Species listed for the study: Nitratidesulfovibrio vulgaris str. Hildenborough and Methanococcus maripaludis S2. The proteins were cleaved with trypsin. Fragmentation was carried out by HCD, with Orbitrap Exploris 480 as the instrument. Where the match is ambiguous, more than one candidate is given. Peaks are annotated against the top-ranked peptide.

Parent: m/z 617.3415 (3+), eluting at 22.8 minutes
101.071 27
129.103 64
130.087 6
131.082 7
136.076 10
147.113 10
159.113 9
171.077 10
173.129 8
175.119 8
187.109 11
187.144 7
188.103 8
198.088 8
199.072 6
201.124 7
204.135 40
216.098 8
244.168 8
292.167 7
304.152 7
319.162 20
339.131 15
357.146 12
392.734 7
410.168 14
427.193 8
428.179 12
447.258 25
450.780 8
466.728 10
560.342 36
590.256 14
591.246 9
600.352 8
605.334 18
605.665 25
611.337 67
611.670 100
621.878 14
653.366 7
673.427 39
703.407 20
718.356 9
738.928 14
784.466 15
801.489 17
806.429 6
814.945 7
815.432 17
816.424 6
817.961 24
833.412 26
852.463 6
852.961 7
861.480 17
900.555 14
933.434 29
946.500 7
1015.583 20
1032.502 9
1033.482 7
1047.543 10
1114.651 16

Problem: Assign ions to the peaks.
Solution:
  147.11 y(1) +K
  204.14 y(2) +G
  319.16 y(3) +D
  447.26 y(4) +K
  560.34 y(5) +L
  673.43 y(6) +L
  801.49 y(7) +Q
  900.56 y(8) +V
  450.78 y(8)²⁺
  1015.58 y(9) +D
  1114.65 y(10) +V
  621.88 y(11)²⁺ +K
  703.41 y(12)²⁺ +Y
  738.93 y(13)²⁺ +A
  817.96 y(15)²⁺ +GT
  861.48 y(16)²⁺ +S
  216.10 b(2) +QS
  852.46 b(16)²⁺
  129.10 y(1)-H2O
  130.09 y(1)-NH3
  187.11 y(2)-NH3
  784.47 y(7)-NH3
  392.73 y(7)-NH3²⁺
  852.96 y(16)-NH3²⁺
  198.09 b(2)-H2O
  199.07 b(2)-NH3
  357.15 b(4)-NH3
  427.19 b(5)-H2O
  428.18 b(5)-NH3
  590.26 b(6)-H2O
  591.25 b(6)-NH3
  718.36 b(7)-H2O
  933.43 b(9)-NH3
  466.73 b(9)-H2O²⁺
  1032.50 b(10)-NH3
  814.95 b(15)-H2O²⁺
  815.43 b(15)-NH3²⁺
  101.07 a(1)
  188.10 a(2)
  611.34 parent-H2O³⁺
  611.67 parent-NH3³⁺
  292.17 internal YK
  136.08 Imm-Y

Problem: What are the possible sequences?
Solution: QSGTAYKVDVQLLKDGK (confidence 99%)